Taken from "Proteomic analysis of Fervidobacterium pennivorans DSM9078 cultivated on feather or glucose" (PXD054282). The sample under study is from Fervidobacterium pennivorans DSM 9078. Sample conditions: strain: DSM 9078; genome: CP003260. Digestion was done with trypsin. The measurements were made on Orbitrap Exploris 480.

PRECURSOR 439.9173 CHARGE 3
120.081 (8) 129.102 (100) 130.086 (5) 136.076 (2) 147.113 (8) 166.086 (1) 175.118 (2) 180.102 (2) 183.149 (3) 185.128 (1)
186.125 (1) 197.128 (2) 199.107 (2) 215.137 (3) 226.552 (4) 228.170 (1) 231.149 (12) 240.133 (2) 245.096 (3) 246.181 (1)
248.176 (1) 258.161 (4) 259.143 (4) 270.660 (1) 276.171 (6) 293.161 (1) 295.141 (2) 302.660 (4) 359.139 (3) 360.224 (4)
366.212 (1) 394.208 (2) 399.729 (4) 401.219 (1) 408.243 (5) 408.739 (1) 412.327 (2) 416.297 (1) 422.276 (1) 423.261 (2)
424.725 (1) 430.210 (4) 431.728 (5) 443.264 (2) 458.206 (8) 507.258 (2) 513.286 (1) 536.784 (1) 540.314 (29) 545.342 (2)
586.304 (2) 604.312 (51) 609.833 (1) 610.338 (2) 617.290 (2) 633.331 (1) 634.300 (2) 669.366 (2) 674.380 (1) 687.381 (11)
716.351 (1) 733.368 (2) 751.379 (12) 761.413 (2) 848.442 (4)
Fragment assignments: 129.102 is y1-18; 130.086 is y1-17; 147.113 is y1; 228.170 is b2; 416.297 is y3; 424.725 is y7(2+); 536.784 is y9-18(2+); 545.342 is y4; 609.833 is y10(2+); 610.338 is y10(2+) 13C; 674.380 is y5; 761.413 is y6; 848.442 is y7
Peptide candidates:
1) VKEISSEEIRK (confident)
Elemental formula: C56H100N16O20; Calculated monoisotopic mass: 1316.7300 Da; Precursor mass error: +0.1 ppm; Matched intensity: 36%; Cleavages seen: 8 of 10; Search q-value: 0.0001; Species: Fervidobacterium pennivorans; Residues the ladder does not order: E3-I4, I9-R10
Likely interfering peptide: KFPM[Oxidation]NVK (2+), giving 246.181 is y2; 276.171 is b2; 360.224 is y3; 507.258 is y4; 604.312 is y5; 634.300 is b5; 733.368 is b6; 751.379 is y6